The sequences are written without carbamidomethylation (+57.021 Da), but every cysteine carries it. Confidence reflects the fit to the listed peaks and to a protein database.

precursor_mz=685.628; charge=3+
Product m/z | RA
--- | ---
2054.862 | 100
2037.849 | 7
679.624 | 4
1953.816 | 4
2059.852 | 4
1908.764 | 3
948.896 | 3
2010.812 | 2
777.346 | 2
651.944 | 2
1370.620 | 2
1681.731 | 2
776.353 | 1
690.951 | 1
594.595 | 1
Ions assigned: 594.595 is y17^3+, 948.896 is y18^2+ +D, 1953.816 is y19 +G, 651.944 is y19^3+, 1908.764 is b19, 679.624 is p-H2O^3+, 2054.862 is p
Assignment: TGDTEGGAVQGTYGLNYGEK plus a potassium ion in place of a proton (+37.956 Da), site not determined, very weak
Precursor neutral mass: 2053.862 Da

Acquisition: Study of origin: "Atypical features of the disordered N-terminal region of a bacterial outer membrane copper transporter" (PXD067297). Taxonomy: Caulobacter vibrioides NA1000. Experimental condition: strain: NA1000; medium: PYE. Proteins were subjected to digestion with trypsin. The mass spectrometer was timsTOF Pro.